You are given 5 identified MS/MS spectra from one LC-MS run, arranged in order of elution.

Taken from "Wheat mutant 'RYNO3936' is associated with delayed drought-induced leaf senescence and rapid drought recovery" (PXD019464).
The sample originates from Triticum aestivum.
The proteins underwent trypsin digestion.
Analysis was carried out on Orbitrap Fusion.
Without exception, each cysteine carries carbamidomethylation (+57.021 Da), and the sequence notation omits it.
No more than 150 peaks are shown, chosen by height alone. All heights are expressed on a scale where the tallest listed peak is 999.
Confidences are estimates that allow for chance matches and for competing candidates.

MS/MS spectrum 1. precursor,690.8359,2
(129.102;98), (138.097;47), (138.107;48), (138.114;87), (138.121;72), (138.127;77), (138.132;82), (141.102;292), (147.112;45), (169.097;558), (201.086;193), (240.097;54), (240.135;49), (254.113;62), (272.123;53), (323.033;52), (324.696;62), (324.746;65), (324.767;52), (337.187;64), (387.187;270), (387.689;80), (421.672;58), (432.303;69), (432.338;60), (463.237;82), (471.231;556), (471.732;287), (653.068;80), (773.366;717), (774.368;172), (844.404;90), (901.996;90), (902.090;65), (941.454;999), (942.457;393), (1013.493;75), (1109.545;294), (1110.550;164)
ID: EAAPAPAPAAEEEK
Confidence in the match: probable
Mass error: +0.3 ppm
Bonds covered: 6 of 13
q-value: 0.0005
Order not shown by the fragments: E1-A2, P4-A5, P8-E13
Assignments: 129.102 y1-18; 141.102 int(AP-28); 147.112 y1; 169.097 int(AP); 201.086 b2; 240.135 int(AAP); 254.113 b3-18; 272.123 b3; 337.187 int(APAP); 387.187 y7^2+; 387.689 y7^2+ 13C; 471.231 y9^2+; 471.732 y9^2+ 13C; 773.366 y7; 774.368 y7 13C; 844.404 y8; 941.454 y9; 942.457 y9 13C; 1109.545 y11; 1110.550 y11 13C

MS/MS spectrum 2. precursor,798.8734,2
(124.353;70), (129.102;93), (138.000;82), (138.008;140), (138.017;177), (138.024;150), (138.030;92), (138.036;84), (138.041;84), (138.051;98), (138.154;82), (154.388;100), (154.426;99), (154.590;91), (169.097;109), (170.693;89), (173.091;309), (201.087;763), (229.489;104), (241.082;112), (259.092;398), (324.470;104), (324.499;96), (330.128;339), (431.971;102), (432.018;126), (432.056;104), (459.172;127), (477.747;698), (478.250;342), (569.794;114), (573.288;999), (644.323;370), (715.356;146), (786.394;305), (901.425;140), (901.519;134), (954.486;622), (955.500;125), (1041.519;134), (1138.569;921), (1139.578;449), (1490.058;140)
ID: AEEEPSPAAAAPAEEK
Confidence in the match: confident
Mass error: +0.5 ppm
Bonds covered: 9 of 15
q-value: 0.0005
Order not shown by the fragments: A1-E2, P7-A8, P12-K16
Assignments: 129.102 y1-18; 169.097 int(PA); 173.091 a2; 201.087 b2; 241.082 int(EE-18); 259.092 int(EE); 330.128 b3; 459.172 b4; 477.747 y10^2+; 478.250 y10^2+ 13C; 569.794 y12^2+; 573.288 y5; 644.323 y6; 715.356 y7; 786.394 y8; 954.486 y10; 1041.519 y11; 1138.569 y12; 1139.578 y12 13C

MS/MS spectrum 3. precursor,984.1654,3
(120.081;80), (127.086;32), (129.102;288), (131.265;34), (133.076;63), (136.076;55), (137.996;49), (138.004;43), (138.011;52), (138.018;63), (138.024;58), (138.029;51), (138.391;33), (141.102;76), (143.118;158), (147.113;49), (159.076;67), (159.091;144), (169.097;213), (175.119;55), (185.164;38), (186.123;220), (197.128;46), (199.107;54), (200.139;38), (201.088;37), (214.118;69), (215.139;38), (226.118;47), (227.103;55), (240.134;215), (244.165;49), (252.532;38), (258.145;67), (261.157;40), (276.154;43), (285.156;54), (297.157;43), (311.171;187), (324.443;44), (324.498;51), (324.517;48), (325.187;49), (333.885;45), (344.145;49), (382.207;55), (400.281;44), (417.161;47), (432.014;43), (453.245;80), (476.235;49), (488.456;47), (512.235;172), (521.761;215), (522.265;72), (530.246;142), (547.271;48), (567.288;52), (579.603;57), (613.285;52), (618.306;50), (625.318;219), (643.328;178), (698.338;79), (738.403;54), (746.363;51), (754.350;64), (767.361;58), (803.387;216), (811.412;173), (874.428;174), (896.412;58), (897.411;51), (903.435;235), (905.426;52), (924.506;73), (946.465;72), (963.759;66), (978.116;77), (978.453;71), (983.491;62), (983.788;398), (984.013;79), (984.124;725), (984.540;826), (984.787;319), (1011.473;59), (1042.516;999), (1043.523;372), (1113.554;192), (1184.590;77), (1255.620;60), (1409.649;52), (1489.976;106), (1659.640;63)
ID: SVDDLILSVGSGGGGAPAAAAAAPAAGGAAAAEEK
Confidence in the match: probable
Mass error: +2.2 ppm
Bonds covered: 15 of 34
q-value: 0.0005
Order not shown by the fragments: S1-D4, L7-A20, P24-A25, G28-A29, A32-E33
Assignments: 129.102 y1-18; 147.113 y1; 169.097 b2-18; 201.088 int(AE); 214.118 int(AAA); 226.118 int(GAP); 240.134 int(APA); 258.145 y2-18; 276.154 y2; 285.156 int(AAAA); 297.157 int(GAPA); 311.171 int(APAA); 344.145 int(DDL); 382.207 int(PAAAA); 417.161 b4; 453.245 int(PAAAAA); 476.235 y4; 512.235 b5-18; 521.761 y12^2+; 522.265 y12^2+ 13C; 530.246 b5; 547.271 y5; 618.306 y6; 625.318 b6-18; 643.328 b6; 738.403 b7-18; 746.363 y8; 803.387 y9; 874.428 y10; 924.506 b9-18; 1042.516 y12; 1043.523 y12 13C; 1113.554 y13; 1184.590 y14; 1255.620 y15

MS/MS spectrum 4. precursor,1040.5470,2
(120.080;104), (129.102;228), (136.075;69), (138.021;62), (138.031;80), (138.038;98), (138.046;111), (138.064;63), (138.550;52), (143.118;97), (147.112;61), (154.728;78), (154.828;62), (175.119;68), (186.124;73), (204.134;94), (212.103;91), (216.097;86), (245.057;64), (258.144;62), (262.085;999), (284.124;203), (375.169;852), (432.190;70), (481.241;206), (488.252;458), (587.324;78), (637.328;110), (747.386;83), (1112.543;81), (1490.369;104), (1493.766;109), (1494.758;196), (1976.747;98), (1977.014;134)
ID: NM[+15.9949]IIVPEM[+15.9949]IGSLIGVYNGK
Confidence in the match: probable
Mass error: +2.4 ppm
Bonds covered: 8 of 18
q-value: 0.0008
Order not shown by the fragments: N1-M2, P6-I13, G14-V15, Y16-N17
Assignments: 129.102 y1-18; 136.075 imm. Y; 147.112 y1; 186.124 y2-18; 204.134 y2; 245.057 b2-17; 258.144 int(IGS); 262.085 b2; 375.169 b3; 481.241 y4; 488.252 b4; 587.324 b5; 637.328 y6; 747.386 y14^2+; 1112.543 b10-18; 1493.766 y14; 1494.758 y14 13C

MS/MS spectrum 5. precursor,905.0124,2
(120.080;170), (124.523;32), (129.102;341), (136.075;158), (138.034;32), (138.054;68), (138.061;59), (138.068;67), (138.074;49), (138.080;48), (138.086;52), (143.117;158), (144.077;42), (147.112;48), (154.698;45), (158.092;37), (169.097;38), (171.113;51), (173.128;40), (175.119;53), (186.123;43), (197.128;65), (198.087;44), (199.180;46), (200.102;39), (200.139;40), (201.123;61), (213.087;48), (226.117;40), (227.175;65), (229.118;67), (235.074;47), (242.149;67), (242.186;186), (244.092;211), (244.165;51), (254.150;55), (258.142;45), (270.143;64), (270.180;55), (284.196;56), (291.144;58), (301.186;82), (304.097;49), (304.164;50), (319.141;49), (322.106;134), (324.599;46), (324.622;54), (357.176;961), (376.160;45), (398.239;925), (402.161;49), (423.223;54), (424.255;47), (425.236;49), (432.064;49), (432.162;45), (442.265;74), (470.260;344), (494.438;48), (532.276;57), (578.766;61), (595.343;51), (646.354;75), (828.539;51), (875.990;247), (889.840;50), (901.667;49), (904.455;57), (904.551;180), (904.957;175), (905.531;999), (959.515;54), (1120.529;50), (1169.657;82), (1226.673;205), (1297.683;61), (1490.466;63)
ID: IDQIIGPVLDVTFPPGK
Confidence in the match: confident
Mass error: +1.0 ppm
Bonds covered: 9 of 16
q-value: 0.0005
Order not shown by the fragments: I1-D2, P7-V11, T12-F13, P15-G16
Assignments: 120.080 imm. F; 129.102 y1-18; 143.117 int(IG-28); 147.112 y1; 171.113 int(IG); 186.123 y2-18; 197.128 int(PV); 199.180 int(II-28); 201.123 a2; 227.175 int(II); 229.118 b2; 242.149 int(QI); 244.092 int(DQ); 254.150 int(GPV); 284.196 int(IIG); 301.186 y3; 357.176 b3; 398.239 y4; 425.236 int(PVLD); 442.265 a4; 470.260 b4; 646.354 y6; 1169.657 y11; 1226.673 y12